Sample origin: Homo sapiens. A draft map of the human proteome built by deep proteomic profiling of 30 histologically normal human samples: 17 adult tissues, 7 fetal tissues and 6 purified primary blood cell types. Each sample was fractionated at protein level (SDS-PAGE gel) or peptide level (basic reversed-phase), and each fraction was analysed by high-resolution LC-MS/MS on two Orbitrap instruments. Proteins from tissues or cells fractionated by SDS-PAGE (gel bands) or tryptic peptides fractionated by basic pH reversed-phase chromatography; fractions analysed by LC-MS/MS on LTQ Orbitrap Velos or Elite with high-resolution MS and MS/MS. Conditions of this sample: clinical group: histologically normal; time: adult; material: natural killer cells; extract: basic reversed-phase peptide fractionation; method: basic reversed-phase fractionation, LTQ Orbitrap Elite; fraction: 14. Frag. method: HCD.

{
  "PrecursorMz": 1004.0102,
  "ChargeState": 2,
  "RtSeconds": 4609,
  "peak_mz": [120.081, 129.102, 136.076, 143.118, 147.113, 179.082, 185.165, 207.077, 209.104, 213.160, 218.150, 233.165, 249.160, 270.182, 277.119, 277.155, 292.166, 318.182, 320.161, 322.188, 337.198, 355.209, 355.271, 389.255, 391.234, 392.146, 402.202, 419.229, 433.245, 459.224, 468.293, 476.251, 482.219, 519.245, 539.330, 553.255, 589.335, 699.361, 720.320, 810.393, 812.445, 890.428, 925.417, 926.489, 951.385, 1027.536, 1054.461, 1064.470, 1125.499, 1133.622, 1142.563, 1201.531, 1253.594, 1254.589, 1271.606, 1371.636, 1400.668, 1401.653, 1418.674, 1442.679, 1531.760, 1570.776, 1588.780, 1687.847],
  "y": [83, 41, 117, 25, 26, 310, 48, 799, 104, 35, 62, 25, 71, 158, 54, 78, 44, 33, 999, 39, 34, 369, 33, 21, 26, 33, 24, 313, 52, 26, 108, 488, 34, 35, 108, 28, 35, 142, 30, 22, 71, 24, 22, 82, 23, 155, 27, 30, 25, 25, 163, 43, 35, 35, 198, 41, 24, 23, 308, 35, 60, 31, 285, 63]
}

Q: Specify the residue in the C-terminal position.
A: The residue is lysine (K).

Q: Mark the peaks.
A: [(120.081, "imm(F)"), (129.102, "y1-H2O"), (136.076, "imm(Y)"), (147.113, "y1"), (179.082, "a1"), (185.165, "int. LV-CO"), (207.077, "b1"), (209.104, "int. HA"), (213.160, "int. LV"), (218.150, "y2"), (270.182, "int. LVG"), (277.119, "int. FE"), (292.166, "a2"), (318.182, "int. GLF"), (320.161, "b2"), (322.188, "int. AIH"), (337.198, "y3-H2O"), (355.209, "y3"), (391.234, "a3"), (392.146, "int. FED"), (419.229, "b3"), (468.293, "y4"), (476.251, "b4"), (482.219, "int. C[+57.0215]AIH"), (539.330, "y5"), (589.335, "b5"), (699.361, "y6"), (812.445, "y7"), (926.489, "y8"), (1027.536, "y9"), (1142.563, "y10"), (1253.594, "y11-H2O"), (1254.589, "y11-NH3"), (1271.606, "y11"), (1400.668, "y12-H2O"), (1401.653, "y12-NH3"), (1418.674, "y12"), (1531.760, "y13"), (1570.776, "y14-H2O"), (1588.780, "y14"), (1687.847, "y15")]

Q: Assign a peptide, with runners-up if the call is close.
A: [+43.0058]-YLVGLFEDTNLC[+57.0215]AIHAK 0.99

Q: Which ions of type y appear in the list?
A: y1, y2, y3, y4, y5, y6, y7, y8, y9, y10, y11, y12, y13, y14 and y15.

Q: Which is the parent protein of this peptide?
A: Histone H3.3 (H3-3A, P84243), residues 100 to 116 (not unique: other genes encoding it, 3).